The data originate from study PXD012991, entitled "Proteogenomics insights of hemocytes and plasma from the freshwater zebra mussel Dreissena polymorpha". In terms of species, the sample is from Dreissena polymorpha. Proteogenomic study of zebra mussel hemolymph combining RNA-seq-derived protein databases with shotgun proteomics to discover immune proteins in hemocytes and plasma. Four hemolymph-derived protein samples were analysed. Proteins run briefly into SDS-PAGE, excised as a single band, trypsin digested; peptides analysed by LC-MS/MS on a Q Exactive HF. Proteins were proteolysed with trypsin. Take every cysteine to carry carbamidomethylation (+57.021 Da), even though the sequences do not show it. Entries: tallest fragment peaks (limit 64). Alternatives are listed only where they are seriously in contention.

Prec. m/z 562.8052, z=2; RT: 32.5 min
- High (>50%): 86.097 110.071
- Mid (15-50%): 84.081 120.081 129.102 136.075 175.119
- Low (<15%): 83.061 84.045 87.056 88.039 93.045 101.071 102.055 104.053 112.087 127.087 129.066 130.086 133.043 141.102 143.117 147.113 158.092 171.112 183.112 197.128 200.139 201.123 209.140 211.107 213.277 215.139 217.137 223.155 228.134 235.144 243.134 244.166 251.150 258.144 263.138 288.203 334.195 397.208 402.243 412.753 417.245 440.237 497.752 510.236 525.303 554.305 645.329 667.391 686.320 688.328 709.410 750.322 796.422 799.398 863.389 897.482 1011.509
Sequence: LNTELHELR (confidence 99%)
Formula: C48H81N15O16 | Theoretical neutral mass: 1123.5986 Da | Precursor mass error: -2.4 ppm | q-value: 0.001 | Protein match: General vesicular transport factor p115 (DPMN_035638, A0A9D4M7N3) | Protein positions: 787-795 | Neutral mass: 1123.596 Da | Residues the ladder does not order: none
Fragment ions:
  175.119 y1
  288.203 y2
  417.245 y3
  554.305 y4
  667.391 y5
  334.195 y5 2+
  796.422 y6
  897.482 y7
  1011.509 y8
  228.134 b2
  158.092 y1-NH3
  440.237 y7-H2O 2+
  497.752 y8-NH3 2+
  211.107 b2-NH3
  200.139 a2
  215.139 int EL-CO
  223.155 int LH-CO
  243.134 int EL
  251.150 int LH
  84.045 immonium E-H2O
  86.097 immonium L/I
  87.056 immonium N
  102.055 immonium E
  110.071 immonium H
  112.087 immonium R-NH3